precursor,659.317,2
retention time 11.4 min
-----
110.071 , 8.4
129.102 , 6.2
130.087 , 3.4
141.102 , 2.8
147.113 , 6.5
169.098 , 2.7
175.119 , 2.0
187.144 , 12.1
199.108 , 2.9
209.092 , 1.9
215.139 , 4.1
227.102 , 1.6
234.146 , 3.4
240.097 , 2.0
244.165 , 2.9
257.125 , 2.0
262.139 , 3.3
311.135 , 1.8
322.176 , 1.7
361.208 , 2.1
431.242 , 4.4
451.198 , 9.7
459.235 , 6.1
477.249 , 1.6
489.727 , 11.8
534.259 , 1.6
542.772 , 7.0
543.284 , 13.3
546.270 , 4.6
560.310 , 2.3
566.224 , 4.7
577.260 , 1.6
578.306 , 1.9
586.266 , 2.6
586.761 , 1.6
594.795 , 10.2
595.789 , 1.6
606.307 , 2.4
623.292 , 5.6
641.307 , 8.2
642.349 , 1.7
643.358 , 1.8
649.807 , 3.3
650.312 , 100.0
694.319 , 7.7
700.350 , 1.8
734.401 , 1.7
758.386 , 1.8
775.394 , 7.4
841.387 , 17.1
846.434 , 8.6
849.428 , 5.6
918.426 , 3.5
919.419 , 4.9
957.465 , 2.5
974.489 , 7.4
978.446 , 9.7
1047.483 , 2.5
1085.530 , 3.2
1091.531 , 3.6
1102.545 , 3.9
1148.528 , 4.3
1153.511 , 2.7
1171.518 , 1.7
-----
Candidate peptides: {"EPLHFKDC(+57.02)GSK": "99%"}
Modified residues: carbamidomethylation on C8
Molecular formula: C57H88N16O18S
Theoretical neutral mass: 1316.6183 Da
Bonds covered: 9 of 10
Protein match: NPC intracellular cholesterol transporter 2 (Npc2, Q9Z0J0)
Location: 20-30
Neutral mass: 1316.619 Da
Order not fixed by the main ion series: C8-G9
What each peak is: 147.113 -> y(1), 234.146 -> y(2), 451.198 -> y(4), 566.224 -> y(5), 694.319 -> y(6), 841.387 -> y(7), 978.446 -> y(8), 489.727 -> y(8) 2+, 1091.531 -> y(9), 546.270 -> y(9) 2+, 594.795 -> y(10) 2+, 227.102 -> b(2), 477.249 -> b(4), 1171.518 -> b(10), 586.266 -> b(10) 2+, 129.102 -> y(1)-H2O, 130.087 -> y(1)-NH3, 209.092 -> b(2)-H2O, 322.176 -> b(3)-H2O, 459.235 -> b(4)-H2O, 606.307 -> b(5)-H2O, 734.401 -> b(6)-H2O, 849.428 -> b(7)-H2O, 1153.511 -> b(10)-H2O, 577.260 -> b(10)-H2O 2+, 199.108 -> a(2), 650.312 -> prec-H2O 2+, 110.071 -> imm(H)

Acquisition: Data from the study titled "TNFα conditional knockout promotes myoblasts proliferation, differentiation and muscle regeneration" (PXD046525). Organism: Mus musculus. Sample details: material: primary myoblasts; genotype: floxed control (Tnf flox); time: 2 days differentiation; extract: cytoplasmic protein fraction. Protease for the digest: trypsin. Tandem mass spectra were obtained on Orbitrap Exploris 480 by means of HCD fragmentation.